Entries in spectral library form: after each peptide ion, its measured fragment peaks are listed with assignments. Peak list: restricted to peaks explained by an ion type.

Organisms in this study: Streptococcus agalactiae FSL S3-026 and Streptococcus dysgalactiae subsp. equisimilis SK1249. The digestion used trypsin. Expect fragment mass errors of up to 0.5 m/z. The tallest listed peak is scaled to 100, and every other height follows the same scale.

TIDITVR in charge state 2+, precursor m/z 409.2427
1. 187.10[32] a2
2. 215.06[33] b2
3. 330.16[4] b3
4. 375.20[6] y3
5. 400.49[17] p-H2O 2+
6. 443.22[3] b4
7. 488.28[4] y4
8. 489.42[1] y4 M+1
9. 544.29[1] b5
10. 603.36[100] y5
11. 604.32[29] y5 M+1
Confidence: 98%

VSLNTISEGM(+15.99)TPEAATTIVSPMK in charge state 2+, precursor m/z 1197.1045
1. 375.30[12] y3
2. 462.24[35] y4
3. 561.30[19] y5
4. 610.41[14] b6-H2O
5. 628.44[8] b6
6. 674.47[11] y6
7. 775.48[13] y7
8. 827.44[15] b8-NH3
9. 876.50[22] y8
10. 877.64[11] y8 M+1
11. 947.60[11] y9
12. 1018.70[13] y10
13. 1030.44[9] b10-H2O
14. 1031.56[12] b10-NH3
15. 1032.60[9] b10-NH3 M+1
16. 1048.61[16] b10
17. 1049.58[9] b10 M+1
18. 1131.57[21] b11-H2O
19. 1149.63[30] b11
20. 1150.70[16] b11 M+1
21. 1244.70[100] y12
22. 1245.77[71] y12 M+1
23. 1345.74[43] y13
24. 1346.70[31] y13 M+1
25. 1492.84[12] y14
26. 1517.88[9] b15
27. 1549.79[57] y15
28. 1550.77[47] y15 M+1
29. 1678.88[19] y16
30. 1679.84[13] y16 M+1
31. 1747.88[14] y17-H2O
32. 1765.86[70] y17
33. 1766.85[55] y17 M+1
34. 1814.96[11] b18-H2O
35. 1832.88[9] b18
36. 1833.98[10] b18 M+1
37. 1879.07[9] y18
38. 1913.95[19] b19-H2O
39. 1914.90[12] b19-H2O M+1
40. 1932.04[26] b19
41. 1933.03[26] b19 M+1
Confidence: 99%

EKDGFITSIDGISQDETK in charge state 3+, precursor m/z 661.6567
1. 492.25[15] y4
2. 496.57[27] b9 2+ or y9 2+
3. 582.27[13] b11 2+
4. 596.96[17] y11 2+
5. 620.29[39] y5
6. 638.76[57] b12 2+
7. 647.32[30] y12 2+
8. 682.53[17] b13 2+
9. 690.35[12] b6
10. 704.12[13] y13 2+
11. 707.35[100] y6
12. 708.32[40] y6 M+1
13. 746.35[14] b14 2+
14. 877.35[30] y8
15. 992.44[35] y9
16. 993.47[20] y9 M+1
Confidence: 99%

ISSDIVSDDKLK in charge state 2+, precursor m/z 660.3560
1. 371.24[19] y3-NH3
2. 385.21[7] b4-H2O
3. 388.29[23] y3
4. 403.19[32] b4
5. 404.23[7] b4 M+1
6. 488.30[15] a5
7. 503.32[23] y4
8. 504.38[9] y4 M+1
9. 516.36[33] b5
10. 517.37[11] b5 M+1
11. 560.50[100] y10 2+
12. 597.39[7] b6-H2O
13. 604.06[60] y11 2+
14. 615.39[27] b6
15. 616.41[8] b6 M+1
16. 618.41[26] y5
17. 619.48[10] y5 M+1
18. 687.43[7] y6-H2O
19. 705.41[75] y6
20. 706.44[33] y6 M+1
21. 804.49[96] y7
22. 805.45[42] y7 M+1
23. 817.49[35] b8
24. 818.44[15] b8 M+1
25. 917.55[29] y8
26. 918.56[14] y8 M+1
27. 932.42[24] b9
28. 933.44[10] b9 M+1
29. 1060.60[34] b10
30. 1061.67[12] b10 M+1
31. 1119.59[19] y10
32. 1120.61[11] y10 M+1
33. 1173.56[24] b11
34. 1174.59[14] b11 M+1
Confidence: 99%

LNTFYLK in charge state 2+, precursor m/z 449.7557
1. 228.07[6] b2
2. 440.93[100] p-H2O 2+
3. 570.34[2] y4
4. 671.40[15] y5
5. 672.36[7] y5 M+1
6. 752.38[1] b6
7. 785.43[2] y6
8. 786.49[1] y6 M+1
Confidence: 99%